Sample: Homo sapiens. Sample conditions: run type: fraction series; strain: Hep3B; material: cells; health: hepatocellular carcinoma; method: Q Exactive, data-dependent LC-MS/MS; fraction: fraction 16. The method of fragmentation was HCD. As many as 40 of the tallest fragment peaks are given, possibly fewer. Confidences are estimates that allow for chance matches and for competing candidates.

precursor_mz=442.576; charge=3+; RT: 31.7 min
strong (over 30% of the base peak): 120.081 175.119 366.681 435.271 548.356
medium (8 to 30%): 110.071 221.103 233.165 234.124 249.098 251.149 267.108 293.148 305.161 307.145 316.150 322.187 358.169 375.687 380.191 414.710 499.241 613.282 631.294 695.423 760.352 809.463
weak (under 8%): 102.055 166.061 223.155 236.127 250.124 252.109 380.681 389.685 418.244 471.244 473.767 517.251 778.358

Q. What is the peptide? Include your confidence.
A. EHLHNFILFR (prob. 99%)

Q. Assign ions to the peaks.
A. 435.271: y3, 120.081: imm F, 548.356: y4, 175.119: y1, 322.187: y2, 110.071: imm H, 307.145: b5-H2O^2, 249.098: b2-H2O, 613.282: b5-H2O, 695.423: y5, 809.463: y6, 316.150: b5^2, 760.352: b6-H2O, 267.108: b2, 251.149: HL internal, 305.161: y2-NH3, 631.294: b5, 499.241: b4-H2O, 380.191: b3, 473.767: y7^2, 380.681: b6-H2O^2, 102.055: a1, 389.685: b6^2, 223.155: HL-CO internal, 517.251: b4, 418.244: y3-NH3, 250.124: b4-H2O^2, 252.109: HN internal, 778.358: b6

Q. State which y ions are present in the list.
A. y1, y2, y3, y4, y5, y6 and y7.

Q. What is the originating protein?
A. ATP-binding cassette sub-family D member 3 (ABCD3, P28288), residues 301 to 310.

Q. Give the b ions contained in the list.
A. b2, b3, b4, b5 and b6.